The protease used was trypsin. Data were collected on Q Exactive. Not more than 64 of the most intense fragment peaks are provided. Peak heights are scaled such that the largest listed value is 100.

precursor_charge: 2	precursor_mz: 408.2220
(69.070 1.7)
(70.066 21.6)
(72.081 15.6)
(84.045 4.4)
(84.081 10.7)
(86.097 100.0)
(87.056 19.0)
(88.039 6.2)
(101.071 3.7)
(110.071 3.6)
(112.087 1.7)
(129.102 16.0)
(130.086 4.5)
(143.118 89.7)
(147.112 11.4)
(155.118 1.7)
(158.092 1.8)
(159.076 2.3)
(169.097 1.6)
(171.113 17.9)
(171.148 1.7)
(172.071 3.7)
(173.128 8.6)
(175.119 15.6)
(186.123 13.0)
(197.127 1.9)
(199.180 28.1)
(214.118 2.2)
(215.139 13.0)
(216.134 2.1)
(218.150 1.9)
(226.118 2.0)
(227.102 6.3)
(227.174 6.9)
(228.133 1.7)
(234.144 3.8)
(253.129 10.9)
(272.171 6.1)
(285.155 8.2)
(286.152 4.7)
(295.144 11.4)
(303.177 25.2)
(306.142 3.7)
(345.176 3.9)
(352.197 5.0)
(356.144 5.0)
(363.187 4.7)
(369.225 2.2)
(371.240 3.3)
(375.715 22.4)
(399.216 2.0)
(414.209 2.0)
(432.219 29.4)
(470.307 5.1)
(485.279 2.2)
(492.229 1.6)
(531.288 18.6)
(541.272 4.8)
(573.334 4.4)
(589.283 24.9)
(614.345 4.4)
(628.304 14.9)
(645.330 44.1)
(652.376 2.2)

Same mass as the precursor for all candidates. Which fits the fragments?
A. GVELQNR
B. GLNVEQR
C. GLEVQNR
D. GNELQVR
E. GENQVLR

The answer is B.

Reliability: 0.99
Assignments: [(72.08, "imm V"), (84.05, "imm E-H2O"), (86.10, "imm L/I"), (87.06, "imm N"), (101.07, "imm Q"), (112.09, "imm R-NH3"), (143.12, "a(2)"), (158.09, "y(1)-NH3"), (171.11, "b(2)"), (175.12, "y(1)"), (186.12, "internal-NV-CO"), (214.12, "internal-NV"), (228.13, "internal-LN"), (285.16, "b(3)"), (286.15, "y(2)-NH3"), (303.18, "y(2)"), (399.22, "parent-H2O^2+"), (414.21, "y(3)-H2O"), (432.22, "y(3)"), (531.29, "y(4)"), (628.30, "y(5)-NH3"), (645.33, "y(5)")]